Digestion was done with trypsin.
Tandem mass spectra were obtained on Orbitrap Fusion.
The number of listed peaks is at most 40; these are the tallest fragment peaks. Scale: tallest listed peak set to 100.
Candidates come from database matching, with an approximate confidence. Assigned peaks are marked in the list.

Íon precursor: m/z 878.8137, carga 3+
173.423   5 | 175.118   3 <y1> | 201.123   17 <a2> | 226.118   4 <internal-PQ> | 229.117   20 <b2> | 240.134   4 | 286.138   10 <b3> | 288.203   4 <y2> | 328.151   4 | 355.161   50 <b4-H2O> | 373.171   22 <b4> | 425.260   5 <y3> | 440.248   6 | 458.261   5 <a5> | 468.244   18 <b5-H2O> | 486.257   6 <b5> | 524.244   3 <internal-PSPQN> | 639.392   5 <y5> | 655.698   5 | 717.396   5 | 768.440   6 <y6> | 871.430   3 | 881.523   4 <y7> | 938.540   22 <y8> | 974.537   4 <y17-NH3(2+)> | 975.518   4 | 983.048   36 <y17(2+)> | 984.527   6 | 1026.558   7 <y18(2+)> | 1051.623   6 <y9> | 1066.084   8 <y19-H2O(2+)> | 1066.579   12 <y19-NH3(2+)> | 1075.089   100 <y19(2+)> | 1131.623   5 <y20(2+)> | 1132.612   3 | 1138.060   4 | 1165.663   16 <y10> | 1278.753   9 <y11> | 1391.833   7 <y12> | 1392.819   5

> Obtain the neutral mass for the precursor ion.
The neutral mass is 2633.419 Da, from (m/z − 1.00728) × 3.

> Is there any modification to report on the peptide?
Negative.

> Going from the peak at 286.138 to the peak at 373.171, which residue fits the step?
Delta = 87.033; match: serine (S) (residue mass 87.032).

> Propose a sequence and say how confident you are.
DLGSIPSPQNSFLLNLGLETLHLR
Estimated confidence: 0.99

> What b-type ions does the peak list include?
b2, b3, b4 and b5.

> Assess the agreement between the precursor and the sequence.
m/z calculated: 878.8132. Resulting error: +0.6 ppm.

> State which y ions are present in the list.
y1, y2, y3, y5, y6, y7, y8, y9, y10, y11, y12, y17, y18, y19 and y20.